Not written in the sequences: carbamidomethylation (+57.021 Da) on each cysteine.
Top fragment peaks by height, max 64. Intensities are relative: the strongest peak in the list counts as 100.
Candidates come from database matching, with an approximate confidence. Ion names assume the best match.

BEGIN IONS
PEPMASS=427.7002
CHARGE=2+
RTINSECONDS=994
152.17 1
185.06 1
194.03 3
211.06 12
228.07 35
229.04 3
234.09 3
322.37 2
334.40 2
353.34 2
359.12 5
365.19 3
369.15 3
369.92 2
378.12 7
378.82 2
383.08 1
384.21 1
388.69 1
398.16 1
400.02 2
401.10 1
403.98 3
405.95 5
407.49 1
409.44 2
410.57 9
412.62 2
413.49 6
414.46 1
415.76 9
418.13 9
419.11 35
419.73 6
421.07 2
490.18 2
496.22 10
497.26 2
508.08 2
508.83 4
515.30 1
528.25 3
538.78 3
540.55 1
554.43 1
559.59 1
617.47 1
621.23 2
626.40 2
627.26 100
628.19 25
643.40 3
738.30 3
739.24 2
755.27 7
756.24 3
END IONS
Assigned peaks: 234.09 [y2 +SK]; 365.19 [y3 +M]; 496.22 [y4 +M]; 627.26 [y5 +M]; 755.27 [y6 +Q]; 378.12 [y6^2]; 228.07 [b2 +VQ]; 359.12 [b3 +M]; 738.30 [y6-NH3]; 211.06 [b2-NH3]; 497.26 [y4 iso1]; 628.19 [y5 iso1]; 739.24 [y6-NH3 iso1]; 756.24 [y6 iso1]
First choice: VQMMMSK
Conf.: confident
Next best: none found
Chemical formula: C34H63N9O10S3
Theoretical neutral mass: 853.3860 Da
Explained intensity: 60%
Backbone bonds with an ion: 5 of 6
Precursor neutral mass: 853.386 Da
Order not shown by the fragments: S6-K7

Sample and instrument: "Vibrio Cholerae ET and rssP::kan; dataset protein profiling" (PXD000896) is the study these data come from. The sample comes from Vibrio cholerae. Conditions of this sample: strain: N16961 (El Tor O1); material: culture supernatant; genotype: wild type; medium: LB broth; fraction: gel segment 10. Proteolytic enzyme: trypsin. Spectra were acquired on LTQ Orbitrap Velos. The fragment scans are low resolution (about ±0.5 m/z).